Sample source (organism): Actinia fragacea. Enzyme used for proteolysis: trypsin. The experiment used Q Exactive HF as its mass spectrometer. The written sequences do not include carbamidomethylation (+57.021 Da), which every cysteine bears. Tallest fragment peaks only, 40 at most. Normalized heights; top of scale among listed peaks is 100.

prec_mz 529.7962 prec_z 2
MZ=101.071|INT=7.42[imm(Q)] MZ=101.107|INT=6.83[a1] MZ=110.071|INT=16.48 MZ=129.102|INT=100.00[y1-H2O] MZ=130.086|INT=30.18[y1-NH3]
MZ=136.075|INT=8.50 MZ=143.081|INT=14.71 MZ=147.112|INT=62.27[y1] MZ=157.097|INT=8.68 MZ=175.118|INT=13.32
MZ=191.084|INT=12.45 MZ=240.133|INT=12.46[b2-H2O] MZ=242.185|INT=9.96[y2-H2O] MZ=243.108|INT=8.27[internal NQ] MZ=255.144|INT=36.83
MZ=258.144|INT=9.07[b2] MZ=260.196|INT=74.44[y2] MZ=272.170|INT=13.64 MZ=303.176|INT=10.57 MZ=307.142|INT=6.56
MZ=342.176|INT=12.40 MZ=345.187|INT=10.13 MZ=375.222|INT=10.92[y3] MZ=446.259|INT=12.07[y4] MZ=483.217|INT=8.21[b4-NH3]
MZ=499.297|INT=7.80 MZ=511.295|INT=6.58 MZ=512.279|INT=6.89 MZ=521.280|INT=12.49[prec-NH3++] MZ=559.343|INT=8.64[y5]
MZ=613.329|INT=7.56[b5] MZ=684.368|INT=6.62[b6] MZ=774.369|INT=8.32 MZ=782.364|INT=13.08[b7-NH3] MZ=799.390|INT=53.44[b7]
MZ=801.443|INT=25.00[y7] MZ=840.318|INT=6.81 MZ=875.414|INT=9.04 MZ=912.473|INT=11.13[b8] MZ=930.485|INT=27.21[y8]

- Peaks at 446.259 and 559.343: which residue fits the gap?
  That is a gap of 113.084, so it matches leucine or isoleucine (L/I) (residue mass 113.084).

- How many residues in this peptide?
  The peptide is 9 residues long.

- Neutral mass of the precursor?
  It comes to 1057.578 Da, via (m/z − 1.00728) × 2.

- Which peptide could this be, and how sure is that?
  KENQLADLK, very high, 99%

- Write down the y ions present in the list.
  y1, y2, y3, y4, y5, y7 and y8.

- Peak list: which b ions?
  b2, b5, b6, b7 and b8.